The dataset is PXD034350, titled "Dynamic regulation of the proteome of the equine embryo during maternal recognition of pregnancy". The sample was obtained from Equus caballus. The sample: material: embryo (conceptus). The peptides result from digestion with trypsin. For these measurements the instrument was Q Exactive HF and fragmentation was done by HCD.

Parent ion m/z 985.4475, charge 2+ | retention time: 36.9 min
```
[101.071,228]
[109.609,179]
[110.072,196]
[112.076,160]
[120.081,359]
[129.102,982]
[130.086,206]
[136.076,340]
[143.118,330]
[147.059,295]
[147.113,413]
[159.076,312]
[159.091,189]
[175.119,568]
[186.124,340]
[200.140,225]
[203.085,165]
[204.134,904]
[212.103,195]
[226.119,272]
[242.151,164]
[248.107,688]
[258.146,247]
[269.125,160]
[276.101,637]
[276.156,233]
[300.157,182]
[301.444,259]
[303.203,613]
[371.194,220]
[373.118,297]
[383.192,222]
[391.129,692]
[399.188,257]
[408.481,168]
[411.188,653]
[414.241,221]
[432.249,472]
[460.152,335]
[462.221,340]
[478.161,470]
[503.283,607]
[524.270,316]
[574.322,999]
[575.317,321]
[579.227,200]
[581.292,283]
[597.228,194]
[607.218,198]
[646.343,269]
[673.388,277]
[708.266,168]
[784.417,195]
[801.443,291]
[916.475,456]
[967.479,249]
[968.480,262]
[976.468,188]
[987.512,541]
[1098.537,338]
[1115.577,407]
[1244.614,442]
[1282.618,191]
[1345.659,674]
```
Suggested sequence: (carb)-MTDSFTEQADQVAAEVGK
Reliability: 85%
Molecular formula: C81H128N22O33S
Precursor mass error: +3.5 ppm
Share of listed intensity explained: 63%
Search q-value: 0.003
Residues the ladder does not order: M1-T2
Fragment ions: 147.113 y1+ | 204.134 y2+ | 303.203 y3+ | 432.249 y4+ | 503.283 y5+ | 574.322 y6+ | 673.388 y7+ | 801.443 y8+ | 916.475 y9+ | 987.512 y10+ | 1115.577 y11+ | 1244.614 y12+ | 1345.659 y13+ | 276.101 b2+ | 391.129 b3+ | 478.161 b4+ | 129.102 y1-H2O+ | 130.086 y1-NH3+ | 186.124 y2-H2O+ | 784.417 y8-NH3+ | 1098.537 y11-NH3+ | 373.118 b3-H2O+ | 460.152 b4-H2O+ | 607.218 b5-H2O+ | 708.266 b6-H2O+ | 147.059 a1+ | 248.107 a2+ | 242.151 internal-VAA | 300.157 internal-AEV | 371.194 internal-VAAE | 101.071 imm. Q | 120.081 imm. F